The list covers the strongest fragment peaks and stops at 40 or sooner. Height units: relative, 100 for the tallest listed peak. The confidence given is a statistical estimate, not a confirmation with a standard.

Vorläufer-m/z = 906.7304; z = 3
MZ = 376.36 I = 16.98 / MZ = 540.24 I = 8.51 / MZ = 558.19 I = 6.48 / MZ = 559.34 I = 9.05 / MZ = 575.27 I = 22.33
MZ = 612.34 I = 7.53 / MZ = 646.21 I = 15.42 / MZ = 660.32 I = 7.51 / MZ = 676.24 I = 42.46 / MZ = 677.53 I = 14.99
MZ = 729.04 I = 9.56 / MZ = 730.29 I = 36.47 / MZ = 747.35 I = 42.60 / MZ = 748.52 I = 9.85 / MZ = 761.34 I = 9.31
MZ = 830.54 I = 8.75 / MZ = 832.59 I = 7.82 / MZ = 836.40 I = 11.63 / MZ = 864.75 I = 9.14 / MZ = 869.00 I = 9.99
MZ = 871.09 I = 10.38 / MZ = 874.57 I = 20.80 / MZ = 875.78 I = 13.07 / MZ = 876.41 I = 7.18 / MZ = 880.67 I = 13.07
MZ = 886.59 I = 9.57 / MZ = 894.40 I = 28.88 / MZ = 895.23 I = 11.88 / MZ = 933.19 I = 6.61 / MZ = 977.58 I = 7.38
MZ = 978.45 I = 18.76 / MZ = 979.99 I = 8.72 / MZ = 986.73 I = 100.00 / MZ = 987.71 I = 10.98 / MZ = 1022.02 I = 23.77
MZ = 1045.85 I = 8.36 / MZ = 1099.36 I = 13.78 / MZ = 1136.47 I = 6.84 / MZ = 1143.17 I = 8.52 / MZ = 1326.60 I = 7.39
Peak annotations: 376.36 (y1 +K(+229.16)), 575.27 (y3 +AQ), 874.57 (y6 +NNA), 559.34 (y8^2 +EN), 894.40 (y15^2), 986.73 (y17^2 +PS), 1022.02 (y18^2 +A), 676.24 (b5), 747.35 (b6 +A), 979.99 (b18^2), 977.58 (y17-H2O^2), 730.29 (y11^2 or b6-NH3), 748.52 (b6 13C)
Shortlist:
1. (+42.01)-M(+15.99)ENNEAPSPSGSNNNENNNAAQK(+229.16) | probable, 90%
Chemical formula: C103[13C]4H169N34[15N]O46S
Calculated mass: 2717.1786 Da
Protein match: Isoform A of Synaptobrevin (Syb, P18489-3)
Residues: 1-23
Species: Drosophila melanogaster
Measured neutral mass: 2717.169 Da

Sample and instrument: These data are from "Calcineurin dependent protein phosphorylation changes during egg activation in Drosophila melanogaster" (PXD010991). The sample is from Drosophila melanogaster. 500-600 oocytes or eggs homogenized, alkylated, acetone-precipitated, trypsin digested, TMT10plex labelled, pooled; high-pH reversed-phase fractionation or TiO2 phosphopeptide enrichment; nanoLC C18 on Orbitrap Fusion, HCD MS2 (global) or MSA SPS-MS3 / neutral-loss-triggered MS3 (phospho). The sample: material: mature oocytes and activated unfertilized eggs (mixed in TMT set); extract: global proteome (high-pH reversed-phase fractions combined); mixed conditions: control and calcineurin-perturbed germline, oocyte and activated egg. Digestion was done with trypsin. MS used: Orbitrap Fusion. The fragment scans are low resolution (about ±0.5 m/z).